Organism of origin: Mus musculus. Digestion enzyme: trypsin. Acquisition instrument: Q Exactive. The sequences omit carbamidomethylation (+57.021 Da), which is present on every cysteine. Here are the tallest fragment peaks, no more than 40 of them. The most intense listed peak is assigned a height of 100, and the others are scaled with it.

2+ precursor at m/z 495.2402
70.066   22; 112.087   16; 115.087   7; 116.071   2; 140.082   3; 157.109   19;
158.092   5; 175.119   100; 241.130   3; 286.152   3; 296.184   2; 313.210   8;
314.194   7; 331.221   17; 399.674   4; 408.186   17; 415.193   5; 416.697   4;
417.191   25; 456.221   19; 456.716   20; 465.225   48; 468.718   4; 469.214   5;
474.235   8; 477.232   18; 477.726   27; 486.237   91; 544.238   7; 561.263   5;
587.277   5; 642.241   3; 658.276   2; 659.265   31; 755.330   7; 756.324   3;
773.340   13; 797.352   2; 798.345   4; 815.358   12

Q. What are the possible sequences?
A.
- EREEDRR (good)
- REEEDRR (speculative)

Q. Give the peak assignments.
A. 112.087 (imm(R-NH3)), 157.109 (y1-H2O), 158.092 (y1-NH3), 175.119 (y1), 286.152 (b2), 313.210 (y2-H2O), 314.194 (y2-NH3), 331.221 (y2), 399.674 (b6-NH3²⁺), 408.186 (b6²⁺), 415.193 (b3), 486.237 (p-H2O²⁺), 544.238 (b4), 642.241 (b5-NH3), 659.265 (b5), 797.352 (b6-H2O), 798.345 (b6-NH3), 815.358 (b6)

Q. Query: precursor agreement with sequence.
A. m/z calculated: 495.2416. Resulting error: -2.8 ppm.